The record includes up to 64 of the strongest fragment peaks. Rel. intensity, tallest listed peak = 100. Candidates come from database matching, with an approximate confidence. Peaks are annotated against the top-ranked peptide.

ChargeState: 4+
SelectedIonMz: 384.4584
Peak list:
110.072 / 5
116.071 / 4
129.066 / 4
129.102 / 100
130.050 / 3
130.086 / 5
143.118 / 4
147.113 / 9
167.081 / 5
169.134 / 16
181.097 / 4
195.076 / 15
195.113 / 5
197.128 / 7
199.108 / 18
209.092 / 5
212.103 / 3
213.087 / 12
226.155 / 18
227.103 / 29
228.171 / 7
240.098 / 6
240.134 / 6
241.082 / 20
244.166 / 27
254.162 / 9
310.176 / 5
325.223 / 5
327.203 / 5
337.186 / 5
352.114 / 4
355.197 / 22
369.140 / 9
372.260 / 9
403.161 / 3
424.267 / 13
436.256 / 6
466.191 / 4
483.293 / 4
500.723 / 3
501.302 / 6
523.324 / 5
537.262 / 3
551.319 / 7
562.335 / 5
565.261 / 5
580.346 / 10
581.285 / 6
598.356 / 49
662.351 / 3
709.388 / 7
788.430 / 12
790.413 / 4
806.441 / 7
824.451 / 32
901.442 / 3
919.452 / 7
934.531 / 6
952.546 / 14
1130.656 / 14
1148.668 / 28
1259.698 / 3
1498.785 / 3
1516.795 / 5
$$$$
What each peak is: y1 +K (147.113), y2 +P (244.166), y3 +K (372.260), y4 +E (501.302), y5 +P (598.356), y7 +PE (824.451), y8 +K (952.546), y10 +PV (1148.668), y1-18 (129.102), y1-17 (130.086), y2-18 (226.155), y4-18 (483.293), y5-18 (580.346), y6-18 (709.388), y6-18^2 (355.197), y7-18 (806.441), y8-18 (934.531), y10-18 (1130.656), y11-18 (1259.698), b2-18 (240.098), b2-17 (241.082), b3-18 (369.140), b4-18 (466.191), b5-18 (565.261), b7-18 (790.413), b8-18 (919.452), internal PV-28 (169.134), internal PV (197.128), internal EP-28 (199.108), internal EP-18 (209.092), internal EP (227.103), internal VK (228.171), internal PVK (325.223), internal PVKPE (551.319)
Interpretation: QEEPVKPEPEKPK (prob. 99%)
Mods: none; Monoisotopic mass: 1533.8039 Da; Error: +0.4 ppm; Explained intensity: 76%; Bond coverage: 8 of 12; Neutral mass: 1533.804 Da; Residues the ladder does not order: Q1-E3, P4-V5, P7-E8

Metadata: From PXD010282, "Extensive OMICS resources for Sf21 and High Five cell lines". The study covers Spodoptera frugiperda and Trichoplusia ni. The protein sample was treated with trypsin for digestion. Fragment peaks have been charge-reduced to 1+ wherever their charge could be determined.